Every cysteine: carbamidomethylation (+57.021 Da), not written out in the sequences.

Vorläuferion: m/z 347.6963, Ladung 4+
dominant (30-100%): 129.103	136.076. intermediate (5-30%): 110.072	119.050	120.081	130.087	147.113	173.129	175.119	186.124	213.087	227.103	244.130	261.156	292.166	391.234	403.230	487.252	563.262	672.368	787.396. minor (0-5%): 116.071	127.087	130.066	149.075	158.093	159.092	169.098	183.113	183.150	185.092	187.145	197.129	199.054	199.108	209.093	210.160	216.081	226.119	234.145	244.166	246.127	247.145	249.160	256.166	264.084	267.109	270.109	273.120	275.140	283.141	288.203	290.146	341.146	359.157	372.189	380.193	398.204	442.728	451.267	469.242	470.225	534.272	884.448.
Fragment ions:
y1 +K 147.113
y2 +N 261.156
y4 +PE 487.252
y4^2 244.130
y6 +GK 672.368
y7 +D 787.396
y8 +P 884.448
y8^2 442.728
y1-H2O 129.103
y1-NH3 130.087
y3-H2O 372.189
y4-H2O 469.242
y4-NH3 470.225
a2 249.160
int. PDG 270.109
int. PEN 341.146
int. YKV 391.234
int. PDGK 398.204
Y immonium 136.076
Top candidate: LYKVPDGKPENK
Certainty: 0.99
PTMs: none
Molecular formula: C63H102N16O19
Calculated mass: 1386.7507 Da
Error: +3.9 ppm
Intensity explained: 55%
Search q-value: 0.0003
From protein: Inorganic pyrophosphatase 2, mitochondrial (Ppa2, Q91VM9)
Location: 235-246
Protein's organism: Mus musculus
Measured neutral mass: 1386.756 Da
Order not shown by the fragments: L1-V4, G7-K8, P9-E10

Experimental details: organism=Mus musculus. Conditions of this sample: strain: C57BL/6J; material: isolated lung alveolar type 2 cells; genotype: Sftpc I73T knock-in (I73T/CreERT). Proteins were subjected to digestion with trypsin. Setup: Q Exactive HF, HCD.